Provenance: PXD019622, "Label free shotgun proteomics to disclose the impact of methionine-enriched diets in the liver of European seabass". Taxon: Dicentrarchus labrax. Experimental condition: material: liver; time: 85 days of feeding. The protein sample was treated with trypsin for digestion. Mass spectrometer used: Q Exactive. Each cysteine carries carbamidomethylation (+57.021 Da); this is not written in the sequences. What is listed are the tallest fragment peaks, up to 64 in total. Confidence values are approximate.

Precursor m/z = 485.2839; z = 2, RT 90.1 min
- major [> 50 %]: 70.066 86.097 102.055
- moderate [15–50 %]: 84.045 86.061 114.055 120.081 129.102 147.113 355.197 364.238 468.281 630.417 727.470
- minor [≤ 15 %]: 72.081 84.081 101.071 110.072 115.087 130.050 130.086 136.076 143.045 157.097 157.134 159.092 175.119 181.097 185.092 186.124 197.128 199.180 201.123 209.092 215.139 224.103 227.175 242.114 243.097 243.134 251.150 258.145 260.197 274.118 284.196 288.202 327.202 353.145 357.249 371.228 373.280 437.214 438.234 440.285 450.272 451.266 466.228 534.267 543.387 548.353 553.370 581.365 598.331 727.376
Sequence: (ac)-AEPSGILIK - confident
Chemical formula: C44H76N10O14
Calculated monoisotopic mass: 968.5542 Da
Precursor error: -1.0 ppm
Intensity explained: 73%
Bonds covered: 7 of 8
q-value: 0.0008
Peaks accounted for: 70.066: immonium P; 84.045: immonium E-H2O; 84.081: immonium K-NH3; 86.061: a(1); 86.097: immonium L/I; 102.055: immonium E; 114.055: b(1); 129.102: y(1)-H2O; 130.086: y(1)-NH3; 147.113: y(1); 157.097: int PS-CO; 185.092: int PS; 199.180: int IL-CO; 224.103: int PSG-H2O; 227.175: int IL; 242.114: int PSG; 243.097: b(2); 258.145: int SGI; 260.197: y(2); 284.196: int GIL; 355.197: int PSGI; 364.238: y(7)^2; 371.228: int SGIL; 373.280: y(3); 468.281: int PSGIL; 543.387: y(5); 581.365: int PSGILI; 630.417: y(6); 727.470: y(7)